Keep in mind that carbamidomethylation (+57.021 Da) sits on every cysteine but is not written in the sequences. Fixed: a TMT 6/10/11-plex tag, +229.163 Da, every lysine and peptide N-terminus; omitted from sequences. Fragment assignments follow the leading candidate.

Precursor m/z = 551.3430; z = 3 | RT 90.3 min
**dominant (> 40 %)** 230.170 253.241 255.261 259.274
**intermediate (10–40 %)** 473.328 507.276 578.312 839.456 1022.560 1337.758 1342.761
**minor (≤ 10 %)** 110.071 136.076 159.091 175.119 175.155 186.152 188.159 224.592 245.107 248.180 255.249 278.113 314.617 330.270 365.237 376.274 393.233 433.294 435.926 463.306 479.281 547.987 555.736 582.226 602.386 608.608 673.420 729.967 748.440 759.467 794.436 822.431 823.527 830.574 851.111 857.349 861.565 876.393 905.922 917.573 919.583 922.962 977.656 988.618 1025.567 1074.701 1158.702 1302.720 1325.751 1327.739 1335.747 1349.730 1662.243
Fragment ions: 376.274 [y1 +K], 473.328 [y2 +P], 830.574 [y3 +K], 977.656 [y4 +F], 1074.701 [y5 +P], 393.233 [b1 +Y], 507.276 [b2 +N], 578.312 [b3 +A], 822.431 [b5 +PF], 365.237 [a1], 479.281 [a2], 794.436 [a5], 136.076 [immonium Y], 230.170 [tag ion]
Interpretation: YNAPFKPK
Chance of being right: 99%
Share of listed intensity explained: 29% | Bonds covered: 7 of 7 | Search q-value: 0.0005 | Taxon: Mytilus galloprovincialis | Stretches of unproven order: none

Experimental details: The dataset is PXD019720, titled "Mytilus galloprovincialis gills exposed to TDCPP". Sample species: Mytilus galloprovincialis. Recorded for this sample: run type: fraction series; material: gills; mixed conditions: control, solvent control (acetone) and TDCPP 10 µg/L at 7 and 28 days; extract: high pH reversed-phase peptide fraction; fraction: fraction 8. Proteins were proteolysed with trypsin. Instrument = LTQ Orbitrap Elite.